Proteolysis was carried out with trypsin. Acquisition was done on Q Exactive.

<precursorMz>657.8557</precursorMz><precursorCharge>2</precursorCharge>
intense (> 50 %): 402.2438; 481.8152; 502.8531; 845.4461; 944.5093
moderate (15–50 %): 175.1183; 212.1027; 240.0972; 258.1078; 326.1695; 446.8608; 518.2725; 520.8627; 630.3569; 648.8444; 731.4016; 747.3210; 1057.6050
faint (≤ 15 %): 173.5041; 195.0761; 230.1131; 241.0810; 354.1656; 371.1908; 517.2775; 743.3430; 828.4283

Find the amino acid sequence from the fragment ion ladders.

The precursor is at m/z 657.8557, its charge is 2+, and its neutral mass is 1313.697 Da.

From a start of water plus a proton (19.018), the y ions read from the C-terminal end:
y1 175.1183: +156.1005 = R
y3 402.2438: +227.1255 = a gap that may be A + R, or L/I + N, or Q + V (this step gives no order)
y4 517.2775: +115.0337 = D
y5 630.3569: +113.0794 = L/I
y6 731.4016: +101.0447 = T
y7 845.4461: +114.0445 = N
y8 944.5093: +99.0632 = V
y9 1057.6050: +113.0957 = L/I
Step from the final y ion to the whole peptide (MH+): 257.10 = a gap that may be A + W, or C(+57.02) + P, or E + Q (this step gives no order)

The b ions, taken from the N-terminus, build up from a proton (1.007):
b2 258.1078: +257.1005 = a gap that may be A + W, or C(+57.02) + P, or E + Q (this step gives no order)
b3 371.1908: +113.0830 = L/I

Together the steps give <gap 257.1005>LVNTLD<gap 227.1255>R, with each open stretch written as its mass. Read L as L or I.

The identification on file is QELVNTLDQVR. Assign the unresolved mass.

QE accounts for the 257.1005 gap (calc. 257.101).
QV accounts for the 227.1255 gap (calc. 227.127).
Calculated mass 1313.694 Da; observed 1313.697 Da.

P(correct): 99%
Identified fragments:
ion	m/z
y7	845.45
y8	944.51
y3	402.24
b2-H2O	240.10
y9	1057.61
b2	258.11
y1	175.12
precursor-H2O++	648.84
y6	731.40
y5	630.36
b3	371.19
y7-NH3	828.43
a2	230.11
y4	517.28
b3-NH3	354.17
b2-NH3	241.08